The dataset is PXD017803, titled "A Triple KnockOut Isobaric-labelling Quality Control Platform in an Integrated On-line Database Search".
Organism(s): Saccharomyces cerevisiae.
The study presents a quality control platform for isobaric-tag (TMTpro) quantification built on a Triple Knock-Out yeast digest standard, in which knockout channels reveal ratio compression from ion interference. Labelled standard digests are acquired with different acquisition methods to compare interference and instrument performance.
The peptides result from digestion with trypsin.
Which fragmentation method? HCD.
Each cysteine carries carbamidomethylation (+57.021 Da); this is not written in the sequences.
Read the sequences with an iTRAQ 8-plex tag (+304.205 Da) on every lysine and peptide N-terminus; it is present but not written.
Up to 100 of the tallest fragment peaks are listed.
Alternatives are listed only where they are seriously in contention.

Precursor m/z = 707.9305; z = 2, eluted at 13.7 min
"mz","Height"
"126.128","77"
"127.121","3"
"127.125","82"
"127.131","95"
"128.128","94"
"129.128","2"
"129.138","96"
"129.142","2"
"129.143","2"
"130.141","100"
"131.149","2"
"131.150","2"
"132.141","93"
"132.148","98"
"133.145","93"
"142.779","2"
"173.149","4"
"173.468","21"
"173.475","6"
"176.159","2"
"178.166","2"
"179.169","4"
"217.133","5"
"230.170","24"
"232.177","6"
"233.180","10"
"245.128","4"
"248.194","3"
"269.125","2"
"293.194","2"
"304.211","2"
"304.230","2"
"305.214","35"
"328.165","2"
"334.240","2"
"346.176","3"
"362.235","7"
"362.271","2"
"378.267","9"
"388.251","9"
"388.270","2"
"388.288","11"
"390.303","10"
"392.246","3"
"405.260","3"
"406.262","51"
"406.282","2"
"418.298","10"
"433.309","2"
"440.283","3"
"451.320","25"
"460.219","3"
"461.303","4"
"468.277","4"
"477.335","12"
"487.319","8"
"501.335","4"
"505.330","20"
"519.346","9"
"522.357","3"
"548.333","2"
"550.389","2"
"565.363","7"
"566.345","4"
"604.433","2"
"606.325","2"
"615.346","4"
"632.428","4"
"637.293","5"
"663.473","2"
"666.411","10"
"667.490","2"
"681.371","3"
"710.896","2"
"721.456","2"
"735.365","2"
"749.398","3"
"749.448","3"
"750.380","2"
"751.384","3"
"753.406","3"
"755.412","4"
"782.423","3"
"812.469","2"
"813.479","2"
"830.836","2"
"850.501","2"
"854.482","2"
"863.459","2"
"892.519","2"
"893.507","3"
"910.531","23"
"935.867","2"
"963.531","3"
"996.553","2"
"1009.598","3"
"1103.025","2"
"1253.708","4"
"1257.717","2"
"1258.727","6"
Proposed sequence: TVPFTNK
P(correct): 90%
Alternatives: none
Modifications: only the fixed ones; Molecular formula: C51[13C]14H107N15[15N]2O17; Precursor mass error: +1.6 ppm; Matched intensity: 17%; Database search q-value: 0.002; Taxon: Saccharomyces cerevisiae; Order not fixed by the main ion series: none
Interpreted peaks: 305.214 is whole tag, 378.267 is a_1, 406.262 is b_1, 433.309 is y_1-H2O, 451.320 is y_1, 477.335 is a_2, 487.319 is b_2-H2O, 505.330 is b_2, 548.333 is y_2-NH3, 565.363 is y_2, 666.411 is y_3, 721.456 is a_4, 749.448 is b_4, 813.479 is y_4, 850.501 is b_5, 892.519 is y_5-H2O, 893.507 is y_5-NH3, 910.531 is y_5, 1009.598 is y_6